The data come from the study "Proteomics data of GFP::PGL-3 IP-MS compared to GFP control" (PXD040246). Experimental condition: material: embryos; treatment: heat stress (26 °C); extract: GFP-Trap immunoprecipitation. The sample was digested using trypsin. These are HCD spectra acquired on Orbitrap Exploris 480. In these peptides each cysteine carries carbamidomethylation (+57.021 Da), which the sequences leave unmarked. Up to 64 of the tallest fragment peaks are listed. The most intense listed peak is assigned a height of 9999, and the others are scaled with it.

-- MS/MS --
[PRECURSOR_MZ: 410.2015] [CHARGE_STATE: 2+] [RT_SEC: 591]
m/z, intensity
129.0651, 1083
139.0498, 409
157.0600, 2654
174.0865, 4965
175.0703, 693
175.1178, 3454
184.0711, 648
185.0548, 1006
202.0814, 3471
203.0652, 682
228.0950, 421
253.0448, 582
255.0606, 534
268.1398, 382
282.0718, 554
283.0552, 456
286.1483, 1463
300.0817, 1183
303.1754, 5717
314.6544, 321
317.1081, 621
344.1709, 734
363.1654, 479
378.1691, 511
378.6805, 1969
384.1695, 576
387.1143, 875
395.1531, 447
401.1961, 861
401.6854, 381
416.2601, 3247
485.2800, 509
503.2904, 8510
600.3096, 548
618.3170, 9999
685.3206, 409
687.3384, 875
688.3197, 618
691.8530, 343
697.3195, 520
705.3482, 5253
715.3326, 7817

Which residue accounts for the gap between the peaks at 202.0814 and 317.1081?
The two peaks differ by 115.0267; this matches aspartate (D), residue mass 115.0269.

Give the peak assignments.
y_5 (618.3170), y_4 (503.2904), y_2 (303.1754), y_6 (705.3482), a_2 (174.0865), b_2 (202.0814), y_1 (175.1178), y_3 (416.2601), y_2-17 (286.1483), b_3-17 (300.0817), b_2-17 (185.0548), b_4-17 (387.1143), y_6-18 (687.3384), p-18^2 (401.1961), y_6-18^2 (344.1709), internal SD-28 (175.0703), internal SD (203.0652), b_2-18 (184.0711), b_3 (317.1081), y_6-17 (688.3197), y_5-18 (600.3096), y_4-18 (485.2800), p-17^2 (401.6854)

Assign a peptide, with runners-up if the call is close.
NSDSIQR
Confidence: 0.99

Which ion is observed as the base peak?
The ion y_5 gives the peak at m/z 618.3170; it corresponds to the last 5 residues (DSIQR), charge 1+.